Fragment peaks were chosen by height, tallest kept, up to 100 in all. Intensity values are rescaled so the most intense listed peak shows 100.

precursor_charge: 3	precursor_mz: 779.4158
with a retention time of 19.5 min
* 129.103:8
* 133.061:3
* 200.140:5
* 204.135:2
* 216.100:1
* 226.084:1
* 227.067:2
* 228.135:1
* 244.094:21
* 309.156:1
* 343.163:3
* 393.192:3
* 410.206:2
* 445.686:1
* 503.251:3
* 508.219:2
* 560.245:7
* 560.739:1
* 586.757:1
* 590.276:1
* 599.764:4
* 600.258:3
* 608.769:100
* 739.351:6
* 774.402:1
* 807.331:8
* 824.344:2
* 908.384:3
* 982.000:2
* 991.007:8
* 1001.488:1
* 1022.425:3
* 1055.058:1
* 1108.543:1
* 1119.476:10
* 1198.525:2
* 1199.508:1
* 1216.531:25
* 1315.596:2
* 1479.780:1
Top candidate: NIKPGTRPVAQGEDVIASPSDGK
Probability: 90%
Mods: none
Monoisotopic mass: 2335.2132 Da
Matched intensity: 13%
Bonds covered: 6 of 22
Order not shown by the fragments: N1-I2, P4-V15, I16-A17, P19-D21, G22-K23
Fragment annotation: 129.10 y1-H2O; 200.14 a2; 204.14 y2; 228.14 b2; 503.25 y5; 590.28 y6; 774.40 y8; 982.00 y20-H2O(2+); 991.01 y20(2+); 1055.06 y21(2+)

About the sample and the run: The sample was taken from Saccharomyces cerevisiae. Recorded for this sample: material: mitochondria; genotype: wild type; method: Orbitrap Exploris 480, DDA positive mode. Protease for the digest: trypsin. Fragmented by HCD.